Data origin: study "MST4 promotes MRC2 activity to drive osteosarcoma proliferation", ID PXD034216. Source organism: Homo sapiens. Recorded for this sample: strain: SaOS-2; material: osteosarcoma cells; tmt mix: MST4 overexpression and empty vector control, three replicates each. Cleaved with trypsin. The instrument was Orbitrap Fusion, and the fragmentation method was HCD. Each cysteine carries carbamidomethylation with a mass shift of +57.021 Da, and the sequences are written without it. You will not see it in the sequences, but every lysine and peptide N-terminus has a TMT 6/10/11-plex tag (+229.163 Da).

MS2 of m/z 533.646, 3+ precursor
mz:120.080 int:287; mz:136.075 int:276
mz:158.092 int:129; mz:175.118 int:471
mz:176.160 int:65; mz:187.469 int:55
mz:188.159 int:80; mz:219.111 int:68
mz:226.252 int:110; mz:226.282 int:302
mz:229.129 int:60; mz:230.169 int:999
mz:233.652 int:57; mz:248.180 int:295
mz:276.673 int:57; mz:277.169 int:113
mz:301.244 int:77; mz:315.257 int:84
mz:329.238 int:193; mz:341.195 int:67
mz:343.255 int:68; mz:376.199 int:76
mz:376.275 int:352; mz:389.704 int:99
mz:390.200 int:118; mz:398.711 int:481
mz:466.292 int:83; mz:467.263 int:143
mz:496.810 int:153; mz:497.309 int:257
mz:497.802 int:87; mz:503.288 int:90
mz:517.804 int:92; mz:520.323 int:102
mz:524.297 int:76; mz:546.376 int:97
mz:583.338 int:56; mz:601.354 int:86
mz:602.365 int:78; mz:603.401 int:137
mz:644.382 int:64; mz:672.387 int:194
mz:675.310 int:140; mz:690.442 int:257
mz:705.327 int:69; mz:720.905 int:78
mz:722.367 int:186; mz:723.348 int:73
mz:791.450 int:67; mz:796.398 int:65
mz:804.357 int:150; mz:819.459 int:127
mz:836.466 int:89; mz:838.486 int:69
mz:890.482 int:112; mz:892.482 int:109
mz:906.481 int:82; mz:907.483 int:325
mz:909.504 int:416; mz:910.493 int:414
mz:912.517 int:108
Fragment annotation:
- 230.169: tag ion
- 233.652: b2 2+
- 277.169: b3 2+
- 301.244: a1
- 329.238: b1
- 341.195: b4 2+
- 376.275: y1
- 389.704: b5-H2O 2+
- 390.200: b5-NH3 2+
- 398.711: b5 2+
- 466.292: b2
- 546.376: y3
- 603.401: y4
- 690.442: y5
- 892.482: b6-NH3
- 909.504: b6
Ranked matches:
* VHSQDLSGGLK	confident
PTMs: only the fixed ones; Chemical formula: C64[13C]8H121N17[15N]2O21; Bond coverage: 9 of 10; Species: Homo sapiens; Observed mass: 1597.916 Da; Order not fixed by the main ion series: G9-L10